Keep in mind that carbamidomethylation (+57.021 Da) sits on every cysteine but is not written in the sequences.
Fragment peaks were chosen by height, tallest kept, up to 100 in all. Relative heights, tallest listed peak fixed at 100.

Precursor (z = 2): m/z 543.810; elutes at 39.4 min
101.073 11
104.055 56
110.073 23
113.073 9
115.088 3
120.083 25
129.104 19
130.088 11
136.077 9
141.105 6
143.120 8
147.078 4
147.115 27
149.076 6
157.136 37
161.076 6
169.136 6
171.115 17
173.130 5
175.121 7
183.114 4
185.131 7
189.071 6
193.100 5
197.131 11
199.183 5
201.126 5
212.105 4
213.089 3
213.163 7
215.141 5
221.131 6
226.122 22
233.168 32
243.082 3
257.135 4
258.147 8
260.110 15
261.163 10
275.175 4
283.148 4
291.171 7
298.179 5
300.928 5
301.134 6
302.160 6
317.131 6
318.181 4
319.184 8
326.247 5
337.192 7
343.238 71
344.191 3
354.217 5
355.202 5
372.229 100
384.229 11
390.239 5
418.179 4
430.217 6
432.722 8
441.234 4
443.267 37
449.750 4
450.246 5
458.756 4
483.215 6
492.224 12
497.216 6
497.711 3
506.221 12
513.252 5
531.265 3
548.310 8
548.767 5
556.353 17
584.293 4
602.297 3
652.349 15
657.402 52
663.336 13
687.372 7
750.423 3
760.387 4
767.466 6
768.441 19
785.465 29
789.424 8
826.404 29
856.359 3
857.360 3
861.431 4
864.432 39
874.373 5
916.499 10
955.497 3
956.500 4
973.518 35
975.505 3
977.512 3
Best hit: LGMQTLAPQK
Confidence: firm
PTMs: none | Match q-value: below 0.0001 | Source protein: Aldose epimerase (CKN69_10195, A0A5F0MSX7) | Protein positions: 272-281
Fragment matches: 372.229 -> y3; 104.055 -> imm M; 657.402 -> y6; 443.267 -> y4; 973.518 -> y9; 785.465 -> y7; 147.115 -> y1; 129.104 -> y1-H2O; 768.441 -> y7-NH3; 171.115 -> b2; 556.353 -> y5; 384.229 -> y7-H2O 2+; 101.073 -> imm Q; 130.088 -> y1-NH3; 916.499 -> y8; 143.120 -> a2; 258.147 -> y2-NH3; 317.131 -> GMQ internal; 302.160 -> b3; 430.217 -> b4; 354.217 -> y3-H2O; 450.246 -> y8-NH3 2+; 513.252 -> b5-H2O; 355.202 -> y3-NH3; 449.750 -> y8-H2O 2+; 956.500 -> y9-NH3; 275.175 -> y2; 418.179 -> GMQT internal; 458.756 -> y8 2+; 531.265 -> b5

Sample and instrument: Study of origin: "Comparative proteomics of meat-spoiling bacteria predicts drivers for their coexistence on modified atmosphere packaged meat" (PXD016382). The sample: material: bacterial cells; medium: meat simulation medium; time: exponential growth phase. Proteins were cut into peptides with trypsin. Setup: Q Exactive HF-X, HCD.